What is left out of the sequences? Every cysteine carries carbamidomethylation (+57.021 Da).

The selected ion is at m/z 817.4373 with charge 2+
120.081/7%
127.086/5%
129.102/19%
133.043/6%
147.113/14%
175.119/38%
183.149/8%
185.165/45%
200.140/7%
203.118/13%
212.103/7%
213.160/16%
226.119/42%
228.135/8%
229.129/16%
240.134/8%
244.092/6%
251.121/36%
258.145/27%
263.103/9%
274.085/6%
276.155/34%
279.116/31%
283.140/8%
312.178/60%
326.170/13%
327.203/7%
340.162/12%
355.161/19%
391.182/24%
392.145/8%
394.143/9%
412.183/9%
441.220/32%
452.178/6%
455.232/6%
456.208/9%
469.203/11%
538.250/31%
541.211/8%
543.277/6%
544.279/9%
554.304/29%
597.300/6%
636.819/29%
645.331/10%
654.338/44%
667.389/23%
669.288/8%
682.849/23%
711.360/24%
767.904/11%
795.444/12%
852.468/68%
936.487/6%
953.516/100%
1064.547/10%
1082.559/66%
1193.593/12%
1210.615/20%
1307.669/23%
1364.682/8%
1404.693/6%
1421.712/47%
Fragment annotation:
- 175.119: y1+ +R
- 312.178: y2+ +H
- 441.220: y3+ +E
- 554.304: y4+ +L
- 667.389: y5+ +L
- 795.444: y6+ +Q
- 852.468: y7+ +G
- 953.516: y8+ +T
- 1082.559: y9+ +E
- 1210.615: y10+ +Q
- 1307.669: y11+ +P
- 654.338: y11++
- 1364.682: y12+ +G
- 682.849: y12++
- 1421.712: y13+ +G
- 711.360: y13++
- 767.904: y14++ +L
- 213.160: b2+ +VL
- 327.203: b4+ +GG
- 936.487: y8-NH3+
- 1064.547: y9-H2O+
- 1193.593: y10-NH3+
- 597.300: y10-NH3++
- 645.331: y11-H2O++
- 1404.693: y13-NH3+
- 185.165: a2+
- 212.103: internal GGP
- 226.119: internal PQ
- 228.135: internal LGG
- 283.140: internal GPQ
- 340.162: internal GGPQ
- 355.161: internal PQE
- 412.183: internal GPQE
- 456.208: internal PQET
Call: VLGGPQETGQLLEHR (confidence 99%)
Mods: none | Molecular formula: C70H116N22O23 | Monoisotopic mass: 1632.8584 Da | Precursor mass error: +1.0 ppm | Bond coverage: 14 of 14 | Source protein: Aldehyde dehydrogenase family 3 member B1 (ALDH3B1, P43353) | Neutral mass: 1632.860 Da

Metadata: The sample under study is from Homo sapiens. The sample: clinical group: histologically normal; time: adult; material: monocytes; extract: basic reversed-phase peptide fractionation; method: basic reversed-phase fractionation, LTQ Orbitrap Elite; fraction: 11. Fragmentation type: HCD.